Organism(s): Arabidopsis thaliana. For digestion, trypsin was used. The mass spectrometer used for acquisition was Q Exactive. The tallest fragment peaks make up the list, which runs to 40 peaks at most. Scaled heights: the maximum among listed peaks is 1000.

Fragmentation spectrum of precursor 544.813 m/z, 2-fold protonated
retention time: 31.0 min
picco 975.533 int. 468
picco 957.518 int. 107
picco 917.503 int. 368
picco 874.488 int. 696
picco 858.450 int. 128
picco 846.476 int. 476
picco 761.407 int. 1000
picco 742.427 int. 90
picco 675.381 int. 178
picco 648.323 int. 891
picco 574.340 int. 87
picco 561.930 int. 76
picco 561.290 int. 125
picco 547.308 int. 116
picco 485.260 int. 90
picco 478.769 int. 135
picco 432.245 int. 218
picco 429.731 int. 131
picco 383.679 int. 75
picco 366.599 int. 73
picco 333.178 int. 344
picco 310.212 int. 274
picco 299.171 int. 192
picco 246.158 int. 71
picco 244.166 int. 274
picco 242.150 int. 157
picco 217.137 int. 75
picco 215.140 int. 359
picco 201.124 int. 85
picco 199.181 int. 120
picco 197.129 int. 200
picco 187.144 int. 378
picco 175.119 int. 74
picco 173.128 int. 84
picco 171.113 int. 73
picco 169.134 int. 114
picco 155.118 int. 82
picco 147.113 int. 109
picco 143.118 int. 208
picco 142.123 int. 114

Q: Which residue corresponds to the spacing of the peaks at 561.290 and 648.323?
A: The residue matching the gap of 87.033 is serine (S), residue mass 87.032.

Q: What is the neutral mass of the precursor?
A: That works out to 1087.611 Da: (m/z − 1.00728) × 2.

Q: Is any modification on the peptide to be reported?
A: No, there is none to report.

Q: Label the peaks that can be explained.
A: y1 (147.113) | y3 (333.178) | y4 (432.245) | y5 (561.290) | y6 (648.323) | y7 (761.407) | y8 (874.488) | y9 (975.533) | b2 (215.140) | y9-H2O (957.518) | b2-H2O (197.129) | b3-H2O (310.212) | a2 (187.144) | int. LS-CO (173.128) | int. LS (201.124)

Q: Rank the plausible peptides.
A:
  LTILSEVGEK, 99%

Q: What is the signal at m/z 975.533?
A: The peak at m/z 975.533 is assigned to y9, which represents the last 9 residues (TILSEVGEK), charge 1+.

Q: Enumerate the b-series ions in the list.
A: b2.

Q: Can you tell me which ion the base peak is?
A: m/z 761.407 corresponds to y7, i.e. the last 7 residues (LSEVGEK), charge 1+.